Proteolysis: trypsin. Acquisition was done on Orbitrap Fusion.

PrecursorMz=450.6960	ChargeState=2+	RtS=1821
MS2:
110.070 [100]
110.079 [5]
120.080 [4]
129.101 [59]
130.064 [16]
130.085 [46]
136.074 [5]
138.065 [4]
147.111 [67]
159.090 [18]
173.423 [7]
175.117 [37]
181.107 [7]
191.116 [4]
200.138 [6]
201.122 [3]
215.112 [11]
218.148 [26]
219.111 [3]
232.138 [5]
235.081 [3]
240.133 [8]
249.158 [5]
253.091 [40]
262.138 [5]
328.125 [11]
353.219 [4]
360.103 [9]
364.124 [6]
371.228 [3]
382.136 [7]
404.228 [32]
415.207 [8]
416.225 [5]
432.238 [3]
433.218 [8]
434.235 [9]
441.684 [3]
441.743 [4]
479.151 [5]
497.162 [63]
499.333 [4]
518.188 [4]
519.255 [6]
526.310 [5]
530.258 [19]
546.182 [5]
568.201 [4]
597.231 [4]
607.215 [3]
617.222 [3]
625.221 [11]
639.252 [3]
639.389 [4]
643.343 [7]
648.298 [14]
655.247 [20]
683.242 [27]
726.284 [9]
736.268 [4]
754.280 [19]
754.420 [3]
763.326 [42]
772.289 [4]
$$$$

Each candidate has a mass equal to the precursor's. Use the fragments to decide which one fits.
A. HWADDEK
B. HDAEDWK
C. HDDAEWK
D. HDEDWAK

D, that is, HDEDWAK. The counts of b and y ions that match are 3 for A, 6 for B, 6 for C and 11 for D.

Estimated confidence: 99%
Fragment ions: 147.111 (y1) | 218.148 (y2) | 404.228 (y3) | 519.255 (y4) | 648.298 (y5) | 763.326 (y6) | 253.091 (b2) | 382.136 (b3) | 497.162 (b4) | 683.242 (b5) | 754.280 (b6) | 129.101 (y1-H2O) | 130.085 (y1-NH3) | 200.138 (y2-H2O) | 201.122 (y2-NH3) | 235.081 (b2-H2O) | 364.124 (b3-H2O) | 479.151 (b4-H2O) | 736.268 (b6-H2O) | 655.247 (a5) | 726.284 (a6) | 441.684 (precursor-H2O 2+) | 360.103 (internal-DED) | 546.182 (internal-DEDW) | 110.070 (imm H) | 159.090 (imm W)